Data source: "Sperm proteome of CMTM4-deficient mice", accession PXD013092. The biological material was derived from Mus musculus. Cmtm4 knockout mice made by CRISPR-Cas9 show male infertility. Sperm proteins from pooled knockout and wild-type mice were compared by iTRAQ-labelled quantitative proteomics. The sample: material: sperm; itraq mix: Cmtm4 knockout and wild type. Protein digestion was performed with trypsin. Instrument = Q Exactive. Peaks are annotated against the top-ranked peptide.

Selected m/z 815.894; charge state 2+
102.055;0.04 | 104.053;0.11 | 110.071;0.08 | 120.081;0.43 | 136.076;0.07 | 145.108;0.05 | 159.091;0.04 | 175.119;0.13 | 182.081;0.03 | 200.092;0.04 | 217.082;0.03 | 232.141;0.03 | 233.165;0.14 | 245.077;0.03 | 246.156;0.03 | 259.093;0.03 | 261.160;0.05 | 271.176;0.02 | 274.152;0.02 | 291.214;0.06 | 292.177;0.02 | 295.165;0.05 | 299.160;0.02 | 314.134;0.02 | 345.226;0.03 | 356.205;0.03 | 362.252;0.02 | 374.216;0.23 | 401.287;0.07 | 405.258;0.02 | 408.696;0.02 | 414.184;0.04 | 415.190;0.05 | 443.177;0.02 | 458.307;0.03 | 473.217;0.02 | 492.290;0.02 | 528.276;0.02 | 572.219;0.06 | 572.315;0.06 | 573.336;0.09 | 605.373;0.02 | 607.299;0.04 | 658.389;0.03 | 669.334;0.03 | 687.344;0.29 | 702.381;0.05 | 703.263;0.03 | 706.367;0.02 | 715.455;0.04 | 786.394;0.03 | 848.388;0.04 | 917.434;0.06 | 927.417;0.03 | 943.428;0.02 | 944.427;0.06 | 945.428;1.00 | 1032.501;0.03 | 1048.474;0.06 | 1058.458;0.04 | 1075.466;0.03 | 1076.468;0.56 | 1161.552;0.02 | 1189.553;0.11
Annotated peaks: imm. E = 102.055, imm. M = 104.053, imm. F = 120.081, imm. Y = 136.076, cleaved tag = 145.108, y1 = 182.081, int TD = 217.082, int LF-CO = 233.165, int DE = 245.077, b1 = 246.156, int EE = 259.093, int LF = 261.160, y2 = 295.165, int PTD = 314.134, b2-H2O = 356.205, b2 = 374.216, int PTDE = 443.177, int PTDEE = 572.219, b4 = 572.315, b5-H2O = 669.334, b5 = 687.344, int PTDEEM = 703.263, a7 = 917.434, b7-H2O = 927.417, b7 = 945.428, a8 = 1048.474, b8-H2O = 1058.458, b8 = 1076.468, a9 = 1161.552, b9 = 1189.553
Best match: (+144.10)-TQPTDEEMLFIY
Estimated confidence: secure, 99%
Formula: C71[13C]3H111N14[15N]O24S
Calculated monoisotopic mass: 1629.7718 Da
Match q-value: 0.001
Order taken from the database: P3-T4